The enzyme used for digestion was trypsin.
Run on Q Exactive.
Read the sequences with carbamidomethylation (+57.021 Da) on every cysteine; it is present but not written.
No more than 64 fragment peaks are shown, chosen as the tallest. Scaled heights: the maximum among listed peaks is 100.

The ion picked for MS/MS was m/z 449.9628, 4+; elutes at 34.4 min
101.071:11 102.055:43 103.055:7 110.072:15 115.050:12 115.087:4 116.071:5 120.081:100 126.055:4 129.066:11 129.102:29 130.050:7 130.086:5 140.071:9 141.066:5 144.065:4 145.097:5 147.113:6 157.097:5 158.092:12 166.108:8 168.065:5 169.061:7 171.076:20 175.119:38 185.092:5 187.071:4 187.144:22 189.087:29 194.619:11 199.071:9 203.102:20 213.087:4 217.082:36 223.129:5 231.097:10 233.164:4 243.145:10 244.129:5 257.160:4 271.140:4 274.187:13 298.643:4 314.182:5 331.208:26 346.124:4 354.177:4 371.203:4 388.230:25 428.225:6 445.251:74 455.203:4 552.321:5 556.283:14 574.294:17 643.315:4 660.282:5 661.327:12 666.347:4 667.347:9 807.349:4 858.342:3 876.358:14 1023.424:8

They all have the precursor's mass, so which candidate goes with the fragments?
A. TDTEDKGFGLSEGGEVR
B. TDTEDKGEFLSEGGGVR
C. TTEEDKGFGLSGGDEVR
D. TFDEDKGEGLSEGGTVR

Selected: B, TDTEDKGEFLSEGGGVR.

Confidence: 0.99
Fragment assignments:
- 102.055: imm E
- 115.050: internal GG
- 120.081: imm F
- 129.102: internal GV-CO
- 157.097: internal GV
- 158.092: y1-NH3
- 166.108: y3 2+
- 169.061: internal GE-H2O
- 175.119: y1
- 187.071: internal GE
- 189.087: a2
- 194.619: y4 2+
- 199.071: b2-H2O
- 203.102: internal TE-CO
- 213.087: internal TE-H2O
- 217.082: b2
- 223.129: y5 2+
- 231.097: internal TE
- 244.129: internal DK
- 257.160: y2-NH3
- 271.140: internal GGGV
- 274.187: y2
- 314.182: y3-NH3
- 331.208: y3
- 346.124: internal DTE
- 371.203: y4-NH3
- 388.230: y4
- 428.225: y5-NH3
- 445.251: y5
- 556.283: y6-H2O
- 574.294: y6
- 643.315: y7-H2O
- 661.327: y7
- 858.342: b8-H2O
- 876.358: b8
- 1023.424: b9